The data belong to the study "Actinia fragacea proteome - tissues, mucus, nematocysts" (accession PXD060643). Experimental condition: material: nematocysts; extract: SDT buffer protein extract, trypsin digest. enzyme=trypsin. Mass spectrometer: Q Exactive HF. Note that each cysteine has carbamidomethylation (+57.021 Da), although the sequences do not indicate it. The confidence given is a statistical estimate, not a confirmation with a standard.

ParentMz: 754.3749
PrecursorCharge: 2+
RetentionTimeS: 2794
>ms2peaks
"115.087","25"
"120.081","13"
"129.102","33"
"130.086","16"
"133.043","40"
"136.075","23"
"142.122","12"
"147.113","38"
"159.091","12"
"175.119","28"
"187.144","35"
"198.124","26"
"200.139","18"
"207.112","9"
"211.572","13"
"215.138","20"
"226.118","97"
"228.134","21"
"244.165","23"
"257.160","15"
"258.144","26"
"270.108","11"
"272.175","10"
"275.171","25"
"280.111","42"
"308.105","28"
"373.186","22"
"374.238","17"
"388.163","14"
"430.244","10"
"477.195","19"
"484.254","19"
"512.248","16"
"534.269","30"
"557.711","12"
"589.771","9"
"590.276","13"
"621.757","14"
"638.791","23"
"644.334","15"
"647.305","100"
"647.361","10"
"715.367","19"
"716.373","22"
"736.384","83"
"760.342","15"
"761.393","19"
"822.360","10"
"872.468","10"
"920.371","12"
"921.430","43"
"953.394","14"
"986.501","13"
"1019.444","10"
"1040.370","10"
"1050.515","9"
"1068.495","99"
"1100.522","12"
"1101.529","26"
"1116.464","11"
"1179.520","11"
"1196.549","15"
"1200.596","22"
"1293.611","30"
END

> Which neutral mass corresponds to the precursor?
First m/z − 1.00728, then × 2: 1506.735 Da.

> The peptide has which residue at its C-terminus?
The residue is lysine (K).

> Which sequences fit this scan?
LTPQFCNLCVQK
Match confidence: 99%

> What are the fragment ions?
[(147.11, "y1"), (275.17, "y2"), (374.24, "y3"), (534.27, "y4"), (761.39, "y6"), (921.43, "y7"), (1068.50, "y8"), (1196.55, "y9"), (1293.61, "y10"), (647.31, "y10^2"), (215.14, "b2"), (129.10, "y1-18"), (130.09, "y1-17"), (257.16, "y2-18"), (258.14, "y2-17"), (1179.52, "y9-17"), (638.79, "y10-17^2"), (187.14, "a2"), (373.19, "internal-PQF"), (388.16, "internal-CNL"), (760.34, "internal-PQFCNL"), (120.08, "F immonium"), (133.04, "C(cam) immonium")]

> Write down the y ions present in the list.
y1, y2, y3, y4, y6, y7, y8, y9 and y10.

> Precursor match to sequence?
The error is +1.9 ppm relative to the theoretical m/z of 754.3734.

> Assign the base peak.
m/z 647.305: y10^2, the last 10 residues (PQFCNLCVQK), charge 2+.

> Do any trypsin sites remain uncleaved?
No missed cleavages.